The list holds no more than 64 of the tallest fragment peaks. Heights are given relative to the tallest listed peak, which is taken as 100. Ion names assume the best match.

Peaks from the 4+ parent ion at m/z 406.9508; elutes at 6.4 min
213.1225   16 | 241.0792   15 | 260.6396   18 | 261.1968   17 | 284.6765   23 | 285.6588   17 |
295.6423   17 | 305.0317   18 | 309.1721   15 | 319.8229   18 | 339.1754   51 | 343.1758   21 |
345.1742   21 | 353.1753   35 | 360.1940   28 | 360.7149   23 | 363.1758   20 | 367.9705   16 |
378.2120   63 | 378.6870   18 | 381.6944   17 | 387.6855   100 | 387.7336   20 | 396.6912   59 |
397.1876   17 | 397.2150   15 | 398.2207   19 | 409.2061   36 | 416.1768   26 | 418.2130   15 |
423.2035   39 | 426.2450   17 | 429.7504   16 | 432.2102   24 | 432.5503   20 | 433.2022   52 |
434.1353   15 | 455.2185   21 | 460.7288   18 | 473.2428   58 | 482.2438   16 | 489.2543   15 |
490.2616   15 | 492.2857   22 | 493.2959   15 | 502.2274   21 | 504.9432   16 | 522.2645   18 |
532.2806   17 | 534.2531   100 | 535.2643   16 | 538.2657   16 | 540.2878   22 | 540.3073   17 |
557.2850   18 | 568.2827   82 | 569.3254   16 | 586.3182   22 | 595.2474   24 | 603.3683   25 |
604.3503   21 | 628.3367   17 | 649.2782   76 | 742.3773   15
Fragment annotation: 433.20 -> y3 +REE; 534.25 -> y4 +T; 649.28 -> y5 +D; 343.18 -> b3 +GRE; 568.28 -> b6 +PGA; 353.18 -> b7^2 +H; 396.69 -> b8^2 +S; 432.21 -> b9^2 +A; 416.18 -> y3-17; 423.20 -> b4-17; 387.69 -> b8-18^2; 540.29 -> a6; 363.18 -> int. PGAH; 502.23 -> int. DTRE
Candidate peptides:
1) GREPGAHSALDTREE, 99%
Modified residues: none
Elemental formula: C65H105N23O26
Matched intensity: 39%
Bonds covered: 8 of 14
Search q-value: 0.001
Source protein: Secretogranin-1 (Chgb, P16014)
Protein's organism: Mus musculus

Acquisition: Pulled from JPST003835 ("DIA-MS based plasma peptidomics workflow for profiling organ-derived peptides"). Source species: Mus musculus. The sample: material: cerebellum; extract: endogenous peptide extract. The peptides were analyzed without enzymatic digestion. What were the spectra measured on? timsTOF HT.